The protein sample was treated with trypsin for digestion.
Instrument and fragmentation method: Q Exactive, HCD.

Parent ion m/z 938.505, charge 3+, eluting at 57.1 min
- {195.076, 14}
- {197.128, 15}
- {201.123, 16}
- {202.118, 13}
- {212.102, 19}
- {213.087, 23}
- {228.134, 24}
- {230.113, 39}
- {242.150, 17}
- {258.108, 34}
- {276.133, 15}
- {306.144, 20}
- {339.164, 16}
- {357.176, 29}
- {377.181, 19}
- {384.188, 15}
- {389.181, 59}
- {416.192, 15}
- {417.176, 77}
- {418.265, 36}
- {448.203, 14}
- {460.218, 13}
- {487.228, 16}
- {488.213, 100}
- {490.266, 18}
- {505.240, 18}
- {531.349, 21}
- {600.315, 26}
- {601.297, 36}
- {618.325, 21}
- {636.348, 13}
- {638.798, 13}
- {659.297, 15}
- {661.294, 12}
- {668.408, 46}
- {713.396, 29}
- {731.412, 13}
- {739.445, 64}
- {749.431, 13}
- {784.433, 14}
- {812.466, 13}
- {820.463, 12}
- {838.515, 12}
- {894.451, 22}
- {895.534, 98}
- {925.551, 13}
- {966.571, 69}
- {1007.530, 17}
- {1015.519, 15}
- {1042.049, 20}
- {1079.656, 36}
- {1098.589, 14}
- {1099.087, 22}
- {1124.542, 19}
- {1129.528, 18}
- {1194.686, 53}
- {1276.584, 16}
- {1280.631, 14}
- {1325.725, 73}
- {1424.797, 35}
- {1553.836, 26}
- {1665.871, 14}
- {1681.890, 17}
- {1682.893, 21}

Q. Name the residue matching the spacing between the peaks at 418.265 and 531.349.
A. That is a gap of 113.084, so it matches leucine or isoleucine (L/I) (residue mass 113.084).

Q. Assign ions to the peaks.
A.
y4: 418.265
y5 +L: 531.349
y6 +H: 668.408
y7 +A: 739.445
y8 +V: 838.515
y9 +G: 895.534
y10 +A: 966.571
y11 +L: 1079.656
y12 +D: 1194.686
y13 +M: 1325.725
y14 +V: 1424.797
y15 +E: 1553.836
y16 +Q: 1681.890
y21++: 1042.049
y22++ +L: 1098.589
b2 +QT: 230.113
b5 +GFA: 505.240
b6 +L: 618.325
b7 +L: 731.412
y4-NH3++: 201.123
b2-H2O: 212.102
b2-NH3: 213.087
b4-H2O: 416.192
b4-NH3: 417.176
b5-H2O: 487.228
b5-NH3: 488.213
b6-H2O: 600.315
b6-NH3: 601.297
b7-H2O: 713.396
b8-H2O: 784.433
b11-H2O: 1015.519
a2: 202.118
int VQ: 228.134
int LAG: 242.150
int QE: 258.108
int GFA: 276.133
int TGF: 306.144
int VQE-H2O: 339.164
int VQE: 357.176
int TGFA: 377.181
y22++ isotope: 1099.087
y16 isotope: 1682.893

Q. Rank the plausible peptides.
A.
* QTGFALLASGSVQEVMDLAGVAHLSAIK 99%
Likely co-fragmented peptide: FGGGQVDPVTGNFIFGVTEGYLIEDGK (3+), giving y4 448.203, b7 661.294, y8 894.451, y10 1124.542, b12 1129.528, y12 1280.631